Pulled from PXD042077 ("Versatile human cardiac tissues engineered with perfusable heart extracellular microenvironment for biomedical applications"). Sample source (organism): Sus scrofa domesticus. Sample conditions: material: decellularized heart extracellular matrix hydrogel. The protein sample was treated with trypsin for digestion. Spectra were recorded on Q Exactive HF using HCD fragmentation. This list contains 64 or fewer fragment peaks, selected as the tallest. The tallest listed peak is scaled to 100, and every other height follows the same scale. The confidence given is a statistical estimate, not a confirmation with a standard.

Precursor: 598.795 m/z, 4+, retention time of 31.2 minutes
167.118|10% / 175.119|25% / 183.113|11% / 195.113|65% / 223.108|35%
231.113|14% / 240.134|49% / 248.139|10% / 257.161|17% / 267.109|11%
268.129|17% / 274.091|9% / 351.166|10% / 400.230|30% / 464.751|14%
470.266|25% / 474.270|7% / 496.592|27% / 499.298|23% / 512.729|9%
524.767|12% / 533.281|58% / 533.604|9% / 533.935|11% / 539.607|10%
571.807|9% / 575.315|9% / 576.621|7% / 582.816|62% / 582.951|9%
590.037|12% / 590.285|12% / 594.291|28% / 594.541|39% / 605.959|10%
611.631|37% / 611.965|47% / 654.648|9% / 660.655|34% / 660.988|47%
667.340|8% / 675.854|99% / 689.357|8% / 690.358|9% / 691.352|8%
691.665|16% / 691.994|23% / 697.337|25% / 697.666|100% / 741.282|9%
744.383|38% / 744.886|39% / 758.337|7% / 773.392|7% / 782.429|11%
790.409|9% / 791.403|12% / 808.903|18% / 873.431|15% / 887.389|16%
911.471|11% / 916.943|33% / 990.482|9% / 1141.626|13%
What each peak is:
175.12 y1 +R
499.30 y4 +PVQ
400.23 y7^2 +SGR
464.75 y8^2 +E
533.28 y9^2 +H
582.82 y10^2 +V
675.85 y11^2 +W
744.38 y12^2 +H
496.59 y12^3
808.90 y13^2 +E
539.61 y13^3
873.43 y14^2 +E
916.94 y15^2 +S
611.63 y15^3
990.48 y16^2 +F
660.66 y16^3
697.34 b17^3
782.43 y7-NH3
911.47 y8-NH3
524.77 y9-NH3^2
667.34 y11-NH3^2
268.13 b2-NH3
887.39 b7-H2O
512.73 b8-H2O^2
257.16 a2
594.29 p-H2O^4
594.54 p-NH3^4
267.11 int(EH)
611.97 y15^3 iso1
660.99 y16^3 iso1
744.89 y12^2 iso1
Assignment: [Carbamidomethyl]-QVQFSEEHWVHESGRPVQR [very low]
Neutral mass: 2391.151 Da